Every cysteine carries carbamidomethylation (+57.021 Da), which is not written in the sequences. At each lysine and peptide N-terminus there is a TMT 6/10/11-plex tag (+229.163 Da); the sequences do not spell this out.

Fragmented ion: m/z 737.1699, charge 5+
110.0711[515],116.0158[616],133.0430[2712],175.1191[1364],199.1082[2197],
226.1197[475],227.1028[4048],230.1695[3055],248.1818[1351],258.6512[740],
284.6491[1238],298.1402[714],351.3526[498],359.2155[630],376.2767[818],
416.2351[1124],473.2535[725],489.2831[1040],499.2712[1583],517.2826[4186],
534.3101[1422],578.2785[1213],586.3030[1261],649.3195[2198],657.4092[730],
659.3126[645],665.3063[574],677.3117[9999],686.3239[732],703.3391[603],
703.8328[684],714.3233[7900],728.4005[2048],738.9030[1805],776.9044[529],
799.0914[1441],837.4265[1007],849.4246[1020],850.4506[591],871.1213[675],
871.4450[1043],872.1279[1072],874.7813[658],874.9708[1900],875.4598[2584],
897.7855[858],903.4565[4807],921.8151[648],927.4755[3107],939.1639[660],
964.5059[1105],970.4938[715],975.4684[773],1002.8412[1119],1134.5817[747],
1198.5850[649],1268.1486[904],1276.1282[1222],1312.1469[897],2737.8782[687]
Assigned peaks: y1+ +R (175.1191) | y4+ +HHE (578.2785) | y5+ +S (665.3063) | y7+ +AL (849.4246) | y10++ +KWC (776.9044) | y12++ +PV (874.9708) | y15+++ +ECK (799.0914) | y16+++ +D (837.4265) | y17+++ +T (871.1213) | y18+++ +P (903.4565) | b1+ +E (359.2155) | b2+ +G (416.2351) | b3+ +T (517.2826) | b4+ +C (677.3117) | b3-H2O+ (499.2712) | b4-H2O+ (659.3126) | a3+ (489.2831) | a4+ (649.3195) | internal PEA (298.1402) | H immonium (110.0711) | C(cam) immonium (133.0430) | cleaved tag (230.1695)
Putative IDs:
1. EGTCPEAPTDECKPVKWCALSHHER	0.99
Mods: only the fixed ones; Formula: C149[13C]12H252N41[15N]3O48S3; Intensity explained: 46%; Measured neutral mass: 3680.813 Da; Order not shown by the fragments: P5-A7, E11-K13, P14-V15, K16-C18, A19-L20, H22-E24

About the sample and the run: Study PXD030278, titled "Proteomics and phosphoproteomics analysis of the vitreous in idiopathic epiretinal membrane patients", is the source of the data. In terms of species, the sample is from Homo sapiens. Vitreous lysed with protease and phosphatase inhibitors, acetone-precipitated, trypsin-digested, TMT-labelled, high-pH RP fractionated into 9 fractions, IMAC phosphopeptide enrichment; nanoLC-MS/MS on Orbitrap Exploris 480 with FAIMS, DDA HCD. Conditions of this sample: material: vitreous humor. Protease for the digest: trypsin. Instrument used: Orbitrap Exploris 480. Fragmentation used: HCD.